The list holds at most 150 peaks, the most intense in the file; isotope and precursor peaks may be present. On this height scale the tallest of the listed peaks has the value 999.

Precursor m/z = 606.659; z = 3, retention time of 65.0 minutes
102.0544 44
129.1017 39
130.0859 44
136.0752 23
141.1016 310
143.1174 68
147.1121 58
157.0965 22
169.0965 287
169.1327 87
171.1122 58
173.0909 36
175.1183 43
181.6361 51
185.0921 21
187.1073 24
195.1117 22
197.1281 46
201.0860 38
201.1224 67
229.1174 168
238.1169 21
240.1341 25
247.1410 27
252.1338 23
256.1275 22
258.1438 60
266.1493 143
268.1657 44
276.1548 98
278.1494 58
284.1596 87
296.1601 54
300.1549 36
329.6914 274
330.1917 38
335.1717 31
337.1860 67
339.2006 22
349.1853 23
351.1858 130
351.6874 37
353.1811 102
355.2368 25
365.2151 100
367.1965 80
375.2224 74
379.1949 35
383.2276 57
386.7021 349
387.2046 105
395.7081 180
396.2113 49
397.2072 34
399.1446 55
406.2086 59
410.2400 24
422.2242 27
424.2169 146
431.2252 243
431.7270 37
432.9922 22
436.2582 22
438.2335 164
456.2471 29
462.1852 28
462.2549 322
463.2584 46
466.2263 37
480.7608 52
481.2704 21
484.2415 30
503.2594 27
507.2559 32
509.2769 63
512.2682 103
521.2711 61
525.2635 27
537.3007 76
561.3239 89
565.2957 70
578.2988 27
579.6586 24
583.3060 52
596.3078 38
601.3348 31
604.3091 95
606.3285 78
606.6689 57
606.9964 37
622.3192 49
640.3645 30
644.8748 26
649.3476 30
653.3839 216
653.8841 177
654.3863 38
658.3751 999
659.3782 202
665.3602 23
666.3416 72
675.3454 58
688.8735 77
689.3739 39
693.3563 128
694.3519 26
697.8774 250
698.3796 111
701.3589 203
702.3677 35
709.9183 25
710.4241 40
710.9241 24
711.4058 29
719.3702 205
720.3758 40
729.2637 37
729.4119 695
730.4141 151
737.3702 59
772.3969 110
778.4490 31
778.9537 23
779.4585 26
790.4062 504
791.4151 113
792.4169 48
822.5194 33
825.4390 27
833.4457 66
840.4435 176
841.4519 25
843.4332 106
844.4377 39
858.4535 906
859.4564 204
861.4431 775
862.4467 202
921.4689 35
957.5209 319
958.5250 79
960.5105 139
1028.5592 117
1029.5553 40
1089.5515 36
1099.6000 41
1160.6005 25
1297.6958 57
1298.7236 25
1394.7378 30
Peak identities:
y1 +K	147.1121
y2 +E	276.1548
y3 +V	375.2224
y4 +S	462.2549
y5 +V	561.3239
y6 +P	658.3751
y6^2	329.6914
y7 +A	729.4119
y8 +E	858.4535
y9 +V	957.5209
y10 +A	1028.5592
y11 +A	1099.6000
y13 +PT	1297.6958
y13^2	649.3476
y14 +P	1394.7378
y14^2	697.8774
y17^2 +PAS	825.4390
b2 +AP	169.0965
b3 +P	266.1493
b4 +A	337.1860
b5 +S	424.2169
b6 +P	521.2711
b8 +PT	719.3702
b9 +A	790.4062
b10 +A	861.4431
b11 +V	960.5105
b12 +E	1089.5515
b13 +A	1160.6005
y1-18	129.1017
y1-17	130.0859
y2-18	258.1438
y6-18	640.3645
y7-18	711.4058
y8-18	840.4435
y14-18^2	688.8735
b5-18	406.2086
b6-18	503.2594
b8-18	701.3589
b9-18	772.3969
b10-18	843.4332
a2	141.1016
a10	833.4457
internal AV-28	143.1174
internal SP-28	157.0965
internal PV-28	169.1327
internal AV	171.1122
internal TA	173.0909
internal SP	185.0921
internal VS	187.1073
internal PP	195.1117
internal PV	197.1281
internal EA	201.0860
internal VE-28	201.1224
internal VE	229.1174
internal PAS-18	238.1169
internal PAS	256.1275
internal APV	268.1657
internal PPT-18	278.1494
internal PVS	284.1596
internal PPT	296.1601
internal AVE	300.1549
internal PPAS	353.1811
internal PPTA	367.1965
internal PVSV	383.2276
internal VEAP	397.2072
internal PPTAA	438.2335
internal PVSVE	512.2682
internal PPTAAV	537.3007
Imm-E	102.0544
y6^2 isotope	330.1917
y4 isotope	463.2584
y6 isotope	659.3782
y14-18^2 isotope	689.3739
y14^2 isotope	698.3796
b8-18 isotope	702.3677
b8 isotope	720.3758
y7 isotope	730.4141
b9 isotope	791.4151
b9 2nd isotope	792.4169
y8-18 isotope	841.4519
b10-18 isotope	844.4377
y8 isotope	859.4564
b10 isotope	862.4467
y9 isotope	958.5250
y10 isotope	1029.5553
Possible peptides:
  APPASPPTAAVEAPVSVEK (prob. 0.90)
  PAPASPPTAAVEAPVSVEK (prob. 0.05)
The peaks leave doubt about the order of one residue pair.
Matched intensity: 75% | Backbone bonds with an ion: 16 of 18 | Observed mass: 1816.955 Da

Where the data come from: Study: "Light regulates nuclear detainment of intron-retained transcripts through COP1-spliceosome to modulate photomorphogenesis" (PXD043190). The sample was prepared from Arabidopsis thaliana. Sample details: genotype: DCS2 overexpression (YFP tag); treatment: immunoprecipitation bait DCS2 (YFP tag). Enzyme used for proteolysis: trypsin. Peptides were fragmented with HCD and the spectra were recorded on Orbitrap Fusion.